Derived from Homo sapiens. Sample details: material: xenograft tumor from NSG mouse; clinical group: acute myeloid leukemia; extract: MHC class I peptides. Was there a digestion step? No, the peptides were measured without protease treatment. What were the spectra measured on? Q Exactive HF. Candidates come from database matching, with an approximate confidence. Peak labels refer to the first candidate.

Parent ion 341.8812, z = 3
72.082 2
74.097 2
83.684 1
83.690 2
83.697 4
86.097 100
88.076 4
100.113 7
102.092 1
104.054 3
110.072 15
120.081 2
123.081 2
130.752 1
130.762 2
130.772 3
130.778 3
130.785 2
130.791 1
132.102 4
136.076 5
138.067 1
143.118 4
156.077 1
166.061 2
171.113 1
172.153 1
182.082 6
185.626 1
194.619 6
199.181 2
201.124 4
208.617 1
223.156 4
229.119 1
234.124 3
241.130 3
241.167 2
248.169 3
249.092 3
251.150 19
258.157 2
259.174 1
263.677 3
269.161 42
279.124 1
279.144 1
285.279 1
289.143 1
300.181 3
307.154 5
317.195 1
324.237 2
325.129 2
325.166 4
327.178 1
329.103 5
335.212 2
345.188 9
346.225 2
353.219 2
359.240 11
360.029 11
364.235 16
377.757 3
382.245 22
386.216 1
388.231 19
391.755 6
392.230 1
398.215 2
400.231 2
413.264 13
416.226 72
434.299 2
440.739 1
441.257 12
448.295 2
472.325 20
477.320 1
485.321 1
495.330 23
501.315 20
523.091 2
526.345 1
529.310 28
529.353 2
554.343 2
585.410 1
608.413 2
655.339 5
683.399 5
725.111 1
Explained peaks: 132.102 y1, 269.161 y2, 382.245 y3, 495.330 y4, 248.169 y4^2+, 608.413 y5, 258.157 b2, 345.188 b3, 416.226 b4, 208.617 b4^2+, 529.310 b5, 251.150 y2-H2O, 364.235 y3-H2O, 477.320 y4-H2O, 241.130 b2-NH3, 327.178 b3-H2O, 398.215 b4-H2O, 317.195 a3, 388.231 a4, 501.315 a5, 86.097 Imm-L/I, 110.072 Imm-H
Sequence: TRSAIILHL
How sure: very high, 99%
Formula: C46H82N14O12; Calculated mass: 1022.6237 Da; Mass error: -1.8 ppm; Backbone bonds with an ion: 7 of 8; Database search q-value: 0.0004; Source protein: Serine/threonine-protein kinase PLK1 (PLK1, P53350); Residues: 517-525